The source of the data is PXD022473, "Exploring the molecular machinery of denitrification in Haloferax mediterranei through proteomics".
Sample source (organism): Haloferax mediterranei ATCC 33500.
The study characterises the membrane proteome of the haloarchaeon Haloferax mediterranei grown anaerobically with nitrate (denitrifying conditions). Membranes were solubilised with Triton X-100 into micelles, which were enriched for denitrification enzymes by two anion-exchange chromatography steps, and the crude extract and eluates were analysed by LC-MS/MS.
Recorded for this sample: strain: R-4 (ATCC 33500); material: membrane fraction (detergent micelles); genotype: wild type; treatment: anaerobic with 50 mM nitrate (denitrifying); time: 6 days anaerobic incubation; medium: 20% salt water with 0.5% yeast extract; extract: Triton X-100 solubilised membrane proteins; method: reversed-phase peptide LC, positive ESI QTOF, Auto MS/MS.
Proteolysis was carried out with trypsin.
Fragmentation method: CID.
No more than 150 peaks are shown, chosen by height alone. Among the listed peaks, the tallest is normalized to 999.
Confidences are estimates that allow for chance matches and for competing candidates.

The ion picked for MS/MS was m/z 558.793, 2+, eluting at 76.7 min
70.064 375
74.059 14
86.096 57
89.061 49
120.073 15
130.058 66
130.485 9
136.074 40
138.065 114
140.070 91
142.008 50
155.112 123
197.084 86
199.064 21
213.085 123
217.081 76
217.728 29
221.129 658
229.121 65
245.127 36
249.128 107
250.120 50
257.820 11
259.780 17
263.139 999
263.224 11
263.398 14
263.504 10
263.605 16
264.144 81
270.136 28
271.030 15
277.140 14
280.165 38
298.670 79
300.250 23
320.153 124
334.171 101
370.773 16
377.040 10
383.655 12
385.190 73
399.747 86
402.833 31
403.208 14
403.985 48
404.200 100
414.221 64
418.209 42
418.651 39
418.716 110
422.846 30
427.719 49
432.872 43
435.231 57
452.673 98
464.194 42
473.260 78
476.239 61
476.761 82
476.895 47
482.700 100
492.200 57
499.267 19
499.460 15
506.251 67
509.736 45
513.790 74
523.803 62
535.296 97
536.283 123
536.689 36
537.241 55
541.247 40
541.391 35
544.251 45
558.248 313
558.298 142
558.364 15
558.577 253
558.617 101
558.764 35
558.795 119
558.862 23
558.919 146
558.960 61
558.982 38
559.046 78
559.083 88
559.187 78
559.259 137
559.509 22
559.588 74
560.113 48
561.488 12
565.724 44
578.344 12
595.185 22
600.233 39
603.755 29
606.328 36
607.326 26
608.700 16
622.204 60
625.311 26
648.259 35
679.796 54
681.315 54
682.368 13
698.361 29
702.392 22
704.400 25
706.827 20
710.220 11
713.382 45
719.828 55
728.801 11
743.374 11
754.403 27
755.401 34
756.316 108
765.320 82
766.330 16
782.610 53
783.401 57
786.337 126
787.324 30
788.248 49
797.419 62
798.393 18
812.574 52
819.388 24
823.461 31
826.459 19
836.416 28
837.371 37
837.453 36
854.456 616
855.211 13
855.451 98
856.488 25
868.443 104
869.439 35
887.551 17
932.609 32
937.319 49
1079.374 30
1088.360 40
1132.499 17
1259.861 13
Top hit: TFAVNHLAPF (0.90)
PTMs: none | Explained intensity: 32% | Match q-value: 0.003 | Specificity: one end was not made by the enzyme | Residues whose order the peaks leave open: T1-F2, N5-L7, P9-F10
Peak labels:
- 70.06: immonium P
- 74.06: a1
- 86.10: immonium L/I
- 221.13: a2
- 245.13: y2-H2O
- 249.13: b2
- 263.14: y2
- 334.17: y3
- 418.72: b8-H2O^2
- 558.80: p^2
- 698.36: y6
- 783.40: b7
- 797.42: y7
- 826.46: a8
- 854.46: b8